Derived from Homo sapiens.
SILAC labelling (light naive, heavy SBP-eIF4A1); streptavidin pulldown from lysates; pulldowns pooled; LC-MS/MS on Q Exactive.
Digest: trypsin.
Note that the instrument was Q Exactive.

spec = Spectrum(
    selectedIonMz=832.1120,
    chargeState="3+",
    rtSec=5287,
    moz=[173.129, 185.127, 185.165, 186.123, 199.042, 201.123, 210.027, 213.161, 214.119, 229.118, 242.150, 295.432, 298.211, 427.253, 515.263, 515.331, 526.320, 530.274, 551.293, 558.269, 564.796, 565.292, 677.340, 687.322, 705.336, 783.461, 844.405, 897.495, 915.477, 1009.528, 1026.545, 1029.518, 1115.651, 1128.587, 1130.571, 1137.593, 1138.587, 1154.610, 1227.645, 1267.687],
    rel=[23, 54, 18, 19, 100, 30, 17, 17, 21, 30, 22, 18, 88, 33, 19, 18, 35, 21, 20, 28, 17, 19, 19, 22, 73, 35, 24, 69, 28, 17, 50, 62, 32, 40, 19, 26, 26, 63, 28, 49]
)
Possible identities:
  SVYAHFPINVVIQENGSLVEIR[Label:13C(6)15N(4)] - 99%
Calculated monoisotopic mass: 2493.3255 Da; Precursor error: -4.5 ppm; Intensity explained: 80%; Bond coverage: 14 of 21; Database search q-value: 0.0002; Source protein: Large ribosomal subunit protein uL6 (RPL9, P32969); Location: 94-115; Protein's organism: Homo sapiens; Stretches of unproven order: S1-H5, P7-I8, G16-L18
Fragment matches: 298.211 -> y2, 705.336 -> b6, 897.495 -> y8, 1154.610 -> y10, 1029.518 -> b9, 185.127 -> y1, 1026.545 -> y9, 1267.687 -> y11, 1128.587 -> b10, 526.320 -> y4, 783.461 -> y7, 427.253 -> y3, 229.118 -> int VE, 201.123 -> int SL, 1227.645 -> b11, 915.477 -> b8, 558.269 -> b5, 1137.593 -> y10-NH3, 1138.587 -> y10-NH3 M+1, 173.129 -> int SL-CO, 687.322 -> b6-H2O, 242.150 -> int IQ, 214.119 -> int NV, 530.274 -> a5, 677.340 -> a6, 515.263 -> b9^2, 186.123 -> int NV-CO, 185.165 -> int VI-CO, 564.796 -> b10^2, 213.161 -> int VI, 1009.528 -> y9-NH3